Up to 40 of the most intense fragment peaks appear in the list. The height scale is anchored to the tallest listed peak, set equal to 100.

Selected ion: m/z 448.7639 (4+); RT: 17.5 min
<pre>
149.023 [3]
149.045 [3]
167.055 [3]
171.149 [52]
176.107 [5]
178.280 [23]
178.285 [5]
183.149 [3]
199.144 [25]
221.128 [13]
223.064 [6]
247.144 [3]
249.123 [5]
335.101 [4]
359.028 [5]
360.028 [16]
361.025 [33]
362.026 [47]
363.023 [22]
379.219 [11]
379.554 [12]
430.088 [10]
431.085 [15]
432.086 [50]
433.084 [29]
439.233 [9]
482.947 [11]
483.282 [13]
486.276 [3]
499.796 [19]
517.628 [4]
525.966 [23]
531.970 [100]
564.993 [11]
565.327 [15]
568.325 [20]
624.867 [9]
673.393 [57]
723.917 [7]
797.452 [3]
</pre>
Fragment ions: 499.796 y9^2+, 568.325 y10^2+ +H, 379.219 y10^3+, 624.867 y11^2+ +L, 673.393 y12^2+ +P, 723.917 y13^2+ +T, 482.947 y13^3+, 797.452 y14^2+ +F, 531.970 y14^3+, 564.993 y15^3+ +V, 199.144 b2 +VV, 171.149 a2, 221.128 int FT-CO, 247.144 int VF, 249.123 int FT, 379.554 y10^3+ 13C, 483.282 y13^3+ 13C, 565.327 y15^3+ 13C
Top hit: VVFTPLHGTANKPVRR (90%)
Modified residues: none; Chemical formula: C81H134N26O20; Theoretical neutral mass: 1791.0268 Da; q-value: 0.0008; Protein match: Phosphoglucomutase (pgcA, P18159); Protein positions: 232-247; Species: Bacillus subtilis; Precursor neutral mass: 1791.026 Da

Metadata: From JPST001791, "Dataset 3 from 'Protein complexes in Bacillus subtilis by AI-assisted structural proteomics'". The sample derives from Bacillus subtilis subsp. subtilis str. 168. Experimental condition: strain: 168; material: cells, soluble proteome; treatment: in-cell crosslinking with DSSO; extract: crosslinked peptides enriched by cation exchange and size exclusion chromatography. The sample was digested using trypsin. Run on Orbitrap Fusion Lumos.